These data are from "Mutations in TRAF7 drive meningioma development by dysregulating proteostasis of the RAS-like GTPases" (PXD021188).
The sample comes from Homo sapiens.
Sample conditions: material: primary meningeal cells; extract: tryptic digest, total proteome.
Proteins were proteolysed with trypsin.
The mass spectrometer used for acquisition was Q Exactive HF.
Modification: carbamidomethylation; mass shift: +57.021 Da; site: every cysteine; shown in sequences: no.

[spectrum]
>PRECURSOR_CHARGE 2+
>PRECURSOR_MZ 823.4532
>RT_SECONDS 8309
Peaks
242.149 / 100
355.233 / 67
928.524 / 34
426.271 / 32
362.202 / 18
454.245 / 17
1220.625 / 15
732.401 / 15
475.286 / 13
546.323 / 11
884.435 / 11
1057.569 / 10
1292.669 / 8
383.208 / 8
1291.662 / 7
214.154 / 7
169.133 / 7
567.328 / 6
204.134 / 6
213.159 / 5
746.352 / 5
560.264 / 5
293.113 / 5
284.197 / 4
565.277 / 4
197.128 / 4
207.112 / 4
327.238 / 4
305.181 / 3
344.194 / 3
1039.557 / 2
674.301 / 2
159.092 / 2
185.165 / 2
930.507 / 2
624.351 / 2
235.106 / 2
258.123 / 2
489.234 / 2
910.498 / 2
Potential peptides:
1. LQIGLEMKNGISQSK (confidence 60%)
Neutral mass: 1644.892 Da
Peak annotations:
  362.202 y3
  1291.662 y12
  242.149 b2
  355.233 b3
  344.194 y3-H2O
  214.154 a2
  327.238 a3
  284.197 IGL internal
  1292.669 y12 isotope